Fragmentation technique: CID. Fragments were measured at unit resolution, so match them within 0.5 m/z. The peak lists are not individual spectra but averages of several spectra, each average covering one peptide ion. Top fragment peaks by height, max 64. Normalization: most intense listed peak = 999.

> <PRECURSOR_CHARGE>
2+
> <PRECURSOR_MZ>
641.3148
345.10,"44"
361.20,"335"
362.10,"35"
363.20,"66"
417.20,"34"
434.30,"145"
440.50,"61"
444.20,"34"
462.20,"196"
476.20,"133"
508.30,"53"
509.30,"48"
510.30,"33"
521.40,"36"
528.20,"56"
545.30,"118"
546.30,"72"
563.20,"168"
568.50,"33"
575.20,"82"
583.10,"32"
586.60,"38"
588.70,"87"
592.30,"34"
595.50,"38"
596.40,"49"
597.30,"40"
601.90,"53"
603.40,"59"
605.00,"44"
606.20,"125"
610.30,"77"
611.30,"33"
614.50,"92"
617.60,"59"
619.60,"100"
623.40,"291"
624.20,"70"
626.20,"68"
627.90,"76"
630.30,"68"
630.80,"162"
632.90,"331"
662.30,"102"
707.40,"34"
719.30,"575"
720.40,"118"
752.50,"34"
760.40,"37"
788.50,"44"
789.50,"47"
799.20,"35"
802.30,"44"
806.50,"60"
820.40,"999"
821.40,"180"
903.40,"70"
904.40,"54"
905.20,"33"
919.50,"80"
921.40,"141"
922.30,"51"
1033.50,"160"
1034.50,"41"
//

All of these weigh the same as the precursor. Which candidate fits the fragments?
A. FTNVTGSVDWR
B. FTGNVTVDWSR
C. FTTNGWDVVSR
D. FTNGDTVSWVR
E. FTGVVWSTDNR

Choose A, FTNVTGSVDWR. Matches among the b and y ions: 14 for A, 4 for B, 6 for C, 3 for D and 2 for E.

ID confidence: 99%
Fragment annotation:
  361.20 y2+
  476.20 y3+
  575.20 y4+
  662.30 y5+
  719.30 y6+
  820.40 y7+
  919.50 y8+
  1033.50 y9+
  363.20 b3+
  462.20 b4+
  563.20 b5+
  707.40 b7+
  806.50 b8+
  921.40 b9+
  802.30 y7-H2O+
  345.10 b3-H2O+
  444.20 b4-H2O+
  545.30 b5-H2O+
  903.40 b9-H2O+
  434.30 a4+
  592.30 a6+
  362.10 y2+ M+1
  720.40 y6+ M+1
  821.40 y7+ M+1
  922.30 b9+ M+1
  1034.50 y9+ M+1